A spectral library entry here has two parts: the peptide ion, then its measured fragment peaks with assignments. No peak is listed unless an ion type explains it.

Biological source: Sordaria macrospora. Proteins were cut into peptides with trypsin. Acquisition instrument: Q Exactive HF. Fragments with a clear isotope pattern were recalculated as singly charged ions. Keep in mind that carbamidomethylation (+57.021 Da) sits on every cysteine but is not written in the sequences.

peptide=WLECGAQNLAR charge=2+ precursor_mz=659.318
1018.474 | 100 (y9+)
175.119 | 77 (y1+)
159.092 | 62 (imm. W)
272.175 | 60 (a2+)
889.438 | 46 (y8+)
729.402 | 33 (y7+)
102.055 | 31 (imm. E)
101.071 | 29 (imm. Q)
1131.542 | 18 (y10+)
Certainty: 90%